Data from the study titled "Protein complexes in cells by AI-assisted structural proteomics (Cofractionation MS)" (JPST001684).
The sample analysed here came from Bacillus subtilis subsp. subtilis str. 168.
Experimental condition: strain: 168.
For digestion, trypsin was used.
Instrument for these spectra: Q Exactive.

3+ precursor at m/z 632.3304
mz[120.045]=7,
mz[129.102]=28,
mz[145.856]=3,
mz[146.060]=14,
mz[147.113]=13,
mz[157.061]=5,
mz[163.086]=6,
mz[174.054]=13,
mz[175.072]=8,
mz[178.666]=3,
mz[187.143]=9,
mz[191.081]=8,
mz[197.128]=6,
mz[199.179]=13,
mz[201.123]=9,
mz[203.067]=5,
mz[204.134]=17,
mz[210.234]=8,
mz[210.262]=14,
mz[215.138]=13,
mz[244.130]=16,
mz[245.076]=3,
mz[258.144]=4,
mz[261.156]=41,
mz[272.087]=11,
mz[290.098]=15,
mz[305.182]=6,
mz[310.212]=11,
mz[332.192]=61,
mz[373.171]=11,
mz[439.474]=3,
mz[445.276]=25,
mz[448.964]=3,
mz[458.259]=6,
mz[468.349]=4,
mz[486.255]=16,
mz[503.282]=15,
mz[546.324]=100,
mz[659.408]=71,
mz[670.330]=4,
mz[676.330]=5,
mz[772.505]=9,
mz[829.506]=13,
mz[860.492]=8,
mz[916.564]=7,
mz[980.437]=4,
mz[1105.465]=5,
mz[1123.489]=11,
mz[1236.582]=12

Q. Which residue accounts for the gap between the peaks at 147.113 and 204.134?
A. Peak-to-peak difference 57.021; matches glycine (G), residue mass 57.021.

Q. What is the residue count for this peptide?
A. A total of 18 residues.

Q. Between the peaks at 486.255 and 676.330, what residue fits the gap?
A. Gap: 190.075 | Match: tryptophan (W) with oxidation to kynurenine | Residue mass: 190.074

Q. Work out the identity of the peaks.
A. y1 +K = 147.11, y2 +G = 204.13, y3 +G = 261.16, y4 +A = 332.19, y5 +I = 445.28, y6 +T = 546.32, y7 +I = 659.41, y9 +GL = 829.51, b2 +KD = 244.13, b3 +E = 373.17, b4 +I = 486.26, b5 +W[Trp->Kynurenin] = 676.33, b10 = 1123.49, b11 +L = 1236.58, y1-H2O = 129.10, a4 = 458.26, internal-SD-CO = 175.07, internal-IT-CO = 187.14, internal-IT-H2O = 197.13, internal-SD = 203.07, internal-IT = 215.14, internal-DE = 245.08, internal-SGL = 258.14, internal-SDS-H2O = 272.09, internal-SDS = 290.10

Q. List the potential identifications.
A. KDEIW[Trp->Kynurenin]TSDSGLITIAGGK (strong)

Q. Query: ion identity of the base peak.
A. m/z 546.324 is identified as y6, representing the last 6 residues (TIAGGK), charge 1+.

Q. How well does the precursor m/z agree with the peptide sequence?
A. The m/z should be 632.3301 in theory, so the error is +0.5 ppm.

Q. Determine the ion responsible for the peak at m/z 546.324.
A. m/z 546.324 is due to y6, that is, the last 6 residues (TIAGGK), charge 1+.